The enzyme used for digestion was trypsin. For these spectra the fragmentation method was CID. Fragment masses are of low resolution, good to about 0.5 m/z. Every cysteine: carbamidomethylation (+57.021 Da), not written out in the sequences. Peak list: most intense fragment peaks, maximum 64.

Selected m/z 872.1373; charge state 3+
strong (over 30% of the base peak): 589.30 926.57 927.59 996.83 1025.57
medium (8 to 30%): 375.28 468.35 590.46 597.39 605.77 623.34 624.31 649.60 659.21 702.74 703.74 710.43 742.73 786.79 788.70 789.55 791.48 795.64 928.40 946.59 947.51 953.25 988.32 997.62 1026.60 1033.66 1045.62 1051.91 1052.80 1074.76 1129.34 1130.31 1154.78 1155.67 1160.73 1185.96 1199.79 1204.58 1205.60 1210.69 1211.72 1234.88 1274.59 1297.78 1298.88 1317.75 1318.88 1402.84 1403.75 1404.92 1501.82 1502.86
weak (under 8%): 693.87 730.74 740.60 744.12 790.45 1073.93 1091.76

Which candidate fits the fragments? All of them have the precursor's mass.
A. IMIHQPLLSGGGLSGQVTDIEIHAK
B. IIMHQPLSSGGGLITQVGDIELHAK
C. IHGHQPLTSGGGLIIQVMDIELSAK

IMIHQPLLSGGGLSGQVTDIEIHAK, labeled A.

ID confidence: 99%
Peak labels: 468.35 -> y4 | 597.39 -> y5 | 623.34 -> b5 | 624.31 -> b5 isotope | 649.60 -> y12^2+ | 693.87 -> b14-H2O^2+ | 710.43 -> y6 | 791.48 -> y16^2+ | 795.64 -> b16^2+ | 926.57 -> y8 | 927.59 -> y8 isotope | 946.59 -> b8 | 947.51 -> b8 isotope | 953.25 -> b19^2+ | 996.83 -> y20^2+ | 1025.57 -> y9 | 1026.60 -> y9 isotope | 1033.66 -> b9 | 1073.93 -> b21^2+ | 1129.34 -> y22^2+ | 1185.96 -> y23^2+ | 1204.58 -> b12 | 1205.60 -> b12 isotope | 1210.69 -> y11 | 1234.88 -> b24^2+ | 1297.78 -> y12 | 1298.88 -> y12 isotope | 1317.75 -> b13 | 1318.88 -> b13 isotope